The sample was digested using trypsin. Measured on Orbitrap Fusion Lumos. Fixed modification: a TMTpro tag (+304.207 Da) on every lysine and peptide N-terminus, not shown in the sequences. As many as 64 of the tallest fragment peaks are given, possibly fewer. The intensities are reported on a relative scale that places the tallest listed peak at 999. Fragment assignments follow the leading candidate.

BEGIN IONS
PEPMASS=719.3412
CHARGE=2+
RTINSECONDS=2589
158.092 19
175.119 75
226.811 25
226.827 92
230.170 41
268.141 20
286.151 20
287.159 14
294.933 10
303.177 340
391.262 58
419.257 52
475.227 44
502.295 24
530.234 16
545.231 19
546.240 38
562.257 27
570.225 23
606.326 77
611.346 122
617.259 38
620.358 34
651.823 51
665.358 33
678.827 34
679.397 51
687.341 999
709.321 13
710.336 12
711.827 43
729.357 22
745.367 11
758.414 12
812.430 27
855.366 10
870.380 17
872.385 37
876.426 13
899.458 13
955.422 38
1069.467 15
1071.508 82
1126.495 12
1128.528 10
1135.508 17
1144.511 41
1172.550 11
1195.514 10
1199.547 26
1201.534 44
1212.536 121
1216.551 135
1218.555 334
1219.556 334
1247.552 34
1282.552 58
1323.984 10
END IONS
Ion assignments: 175.12 = y1 | 303.18 = y3 | 475.23 = y5 | 562.26 = y6 | 709.32 = y7 | 872.39 = y8 | 419.26 = b1 | 729.36 = b3 | 876.43 = b4 | 1135.51 = b7 | 158.09 = y1-NH3 | 286.15 = y3-NH3 | 545.23 = y6-NH3 | 855.37 = y8-NH3 | 955.42 = y9-CH4SO | 502.30 = b2-CH4SO | 665.36 = b3-CH4SO | 812.43 = b4-CH4SO | 899.46 = b5-CH4SO | 1071.51 = b7-CH4SO | 1128.53 = b8-CH4SO | 391.26 = a1 | 687.34 = prec-CH4SO++ | 710.34 = prec-H2O++
Best candidate: NM(+15.99)YFSGDGAR (0.99)
Precursor mass error: -0.0 ppm | Intensity explained: 51% | Bond coverage: 7 of 9 | Precursor neutral mass: 1436.668 Da | Residues whose order the peaks leave open: G6-D7, G8-A9